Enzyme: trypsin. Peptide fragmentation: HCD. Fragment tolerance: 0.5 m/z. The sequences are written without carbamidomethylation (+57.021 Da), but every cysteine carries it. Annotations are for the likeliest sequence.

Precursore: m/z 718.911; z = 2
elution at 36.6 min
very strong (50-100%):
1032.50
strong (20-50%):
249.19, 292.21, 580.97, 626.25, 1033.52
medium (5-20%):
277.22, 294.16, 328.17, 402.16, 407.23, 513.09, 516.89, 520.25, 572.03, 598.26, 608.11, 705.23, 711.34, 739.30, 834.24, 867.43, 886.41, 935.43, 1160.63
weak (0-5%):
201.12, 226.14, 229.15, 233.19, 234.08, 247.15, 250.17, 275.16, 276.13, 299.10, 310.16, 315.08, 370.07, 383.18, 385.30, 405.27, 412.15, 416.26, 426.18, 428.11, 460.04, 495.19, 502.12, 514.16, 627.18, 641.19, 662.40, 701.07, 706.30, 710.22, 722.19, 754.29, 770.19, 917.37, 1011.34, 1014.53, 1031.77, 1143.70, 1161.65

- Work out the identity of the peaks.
  294.16 y2 +FK, 407.23 y3 +L, 520.25 y4 +I, 705.23 y6 +GQ, 935.43 y8 +TE, 1032.50 y9 +P, 516.89 y9++, 1160.63 y10 +K, 580.97 y10++, 662.40 y11++ +Y, 405.27 b3 +LYK, 917.37 b8, 276.13 y2-H2O, 1014.53 y9-H2O, 249.19 a2, 572.03 y10-H2O++ or b10++, 706.30 y6 isotope, 1033.52 y9 isotope, 1161.65 y10 isotope

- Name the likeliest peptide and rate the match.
  - LYKPTEGQILFK	99%